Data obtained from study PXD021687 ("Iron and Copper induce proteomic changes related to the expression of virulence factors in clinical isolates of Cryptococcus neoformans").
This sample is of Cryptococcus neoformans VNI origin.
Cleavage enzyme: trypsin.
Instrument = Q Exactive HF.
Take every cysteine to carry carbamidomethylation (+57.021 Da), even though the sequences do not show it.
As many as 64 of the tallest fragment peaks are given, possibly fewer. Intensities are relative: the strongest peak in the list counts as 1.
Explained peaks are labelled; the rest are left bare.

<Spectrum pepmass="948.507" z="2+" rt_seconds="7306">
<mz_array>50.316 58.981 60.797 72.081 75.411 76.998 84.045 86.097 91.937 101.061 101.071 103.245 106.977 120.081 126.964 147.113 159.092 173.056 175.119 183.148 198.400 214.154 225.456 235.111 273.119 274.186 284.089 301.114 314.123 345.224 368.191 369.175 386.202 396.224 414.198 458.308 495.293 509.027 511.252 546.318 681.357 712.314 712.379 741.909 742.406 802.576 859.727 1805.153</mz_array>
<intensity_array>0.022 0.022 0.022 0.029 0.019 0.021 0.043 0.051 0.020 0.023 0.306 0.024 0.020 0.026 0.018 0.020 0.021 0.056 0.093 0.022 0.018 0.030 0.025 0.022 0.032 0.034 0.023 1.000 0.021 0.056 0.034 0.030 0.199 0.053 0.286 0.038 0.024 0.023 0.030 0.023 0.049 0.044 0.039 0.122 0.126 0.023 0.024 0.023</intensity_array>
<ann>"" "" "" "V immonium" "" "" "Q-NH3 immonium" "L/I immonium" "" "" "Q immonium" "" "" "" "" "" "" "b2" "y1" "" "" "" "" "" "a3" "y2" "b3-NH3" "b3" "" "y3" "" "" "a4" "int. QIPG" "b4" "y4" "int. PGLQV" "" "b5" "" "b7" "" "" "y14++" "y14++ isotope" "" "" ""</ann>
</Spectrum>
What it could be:
1. GDQIPGLQVNGMDILAVR | confident
Chemical formula: C81H138N24O26S | Calculated mass: 1894.9935 Da | Intensity explained: 80% | Precursor neutral mass: 1894.999 Da